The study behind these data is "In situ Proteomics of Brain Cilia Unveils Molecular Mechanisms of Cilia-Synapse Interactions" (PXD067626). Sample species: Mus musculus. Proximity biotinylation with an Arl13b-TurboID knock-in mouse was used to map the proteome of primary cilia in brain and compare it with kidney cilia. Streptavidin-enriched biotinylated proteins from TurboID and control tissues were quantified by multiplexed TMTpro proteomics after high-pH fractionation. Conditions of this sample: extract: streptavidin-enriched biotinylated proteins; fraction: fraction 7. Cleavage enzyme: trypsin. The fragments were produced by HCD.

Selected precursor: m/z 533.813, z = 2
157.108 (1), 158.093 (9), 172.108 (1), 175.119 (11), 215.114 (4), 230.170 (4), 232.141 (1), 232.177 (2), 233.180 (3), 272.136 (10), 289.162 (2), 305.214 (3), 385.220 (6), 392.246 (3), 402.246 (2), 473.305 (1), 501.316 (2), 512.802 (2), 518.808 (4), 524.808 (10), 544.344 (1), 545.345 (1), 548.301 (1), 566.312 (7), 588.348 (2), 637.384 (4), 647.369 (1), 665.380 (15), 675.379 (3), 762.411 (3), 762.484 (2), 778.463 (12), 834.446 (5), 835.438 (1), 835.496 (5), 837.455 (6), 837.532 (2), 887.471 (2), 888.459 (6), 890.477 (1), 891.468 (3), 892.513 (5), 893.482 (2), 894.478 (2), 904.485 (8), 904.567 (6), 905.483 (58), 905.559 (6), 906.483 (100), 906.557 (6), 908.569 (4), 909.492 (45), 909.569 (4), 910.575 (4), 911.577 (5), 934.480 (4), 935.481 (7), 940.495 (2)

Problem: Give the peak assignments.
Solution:
- y1, 175.119
- y2, 232.141
- y3, 289.162
- y4, 402.246
- y5, 501.316
- y6, 588.348
- y7, 675.379
- b1, 392.246
- b3, 566.312
- b4, 665.380
- b5, 778.463
- b7, 892.513
- y1-H2O, 157.108
- y1-NH3, 158.093
- y2-NH3, 215.114
- y3-NH3, 272.136
- y4-NH3, 385.220
- b3-H2O, 548.301
- b4-H2O, 647.369
- a4, 637.384
- p-H2O^2, 524.808
- intact tag, 305.214

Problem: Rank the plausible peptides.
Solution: (tmtpro)-SSSVLGGR (high, 99%)

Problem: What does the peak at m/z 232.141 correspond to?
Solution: The signal at m/z 232.141 is annotated y2: the last 2 residues (GR), charge 1+.

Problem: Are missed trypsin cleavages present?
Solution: No missed sites.

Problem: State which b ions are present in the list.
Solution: b1, b3, b4, b5 and b7.